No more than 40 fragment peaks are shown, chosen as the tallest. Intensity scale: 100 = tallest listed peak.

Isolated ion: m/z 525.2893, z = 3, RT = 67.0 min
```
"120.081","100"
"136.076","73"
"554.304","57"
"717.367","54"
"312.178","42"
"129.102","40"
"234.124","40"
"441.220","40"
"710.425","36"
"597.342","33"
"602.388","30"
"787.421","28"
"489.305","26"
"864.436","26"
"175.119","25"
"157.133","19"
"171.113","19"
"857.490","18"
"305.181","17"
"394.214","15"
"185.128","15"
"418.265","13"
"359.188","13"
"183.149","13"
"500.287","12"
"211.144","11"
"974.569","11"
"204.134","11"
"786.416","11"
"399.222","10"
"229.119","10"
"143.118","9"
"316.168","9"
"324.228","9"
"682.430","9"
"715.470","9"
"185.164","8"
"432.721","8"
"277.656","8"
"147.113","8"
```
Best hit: [Gln->pyro-Glu]-QFKPILFYLEHR
Confidence: 99%
Mods: cyclisation to pyroglutamate on the N-terminus; Theoretical neutral mass: 1572.8453 Da; Explained intensity: 61%; Protein match: Serine protease K12H4.7 (PSYICH_LOCUS9620, A0A9P0GFG2); Position in protein: 121-132; Observed mass: 1572.846 Da; Residues the ladder does not order: Q1-I5
Identified fragments: immonium F (120.081), immonium Y (136.076), y1 (175.119), internal PI-CO (183.149), internal PI (211.144), y4++ (277.656), y2 (312.178), internal PIL (324.228), y5++ (359.188), y6++ (432.721), y3 (441.220), y4 (554.304), b5 (597.342), a6 (682.430), b6 (710.425), y5 (717.367), b7 (857.490), y6 (864.436)

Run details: The biological material was derived from Psylliodes chrysocephalus. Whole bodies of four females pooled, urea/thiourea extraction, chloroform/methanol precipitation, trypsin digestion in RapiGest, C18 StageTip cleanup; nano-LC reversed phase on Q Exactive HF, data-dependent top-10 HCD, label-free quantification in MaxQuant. Experimental condition: material: whole body, adult females (pool of 4). The proteins had been digested by trypsin. Note that fragmentation was by HCD.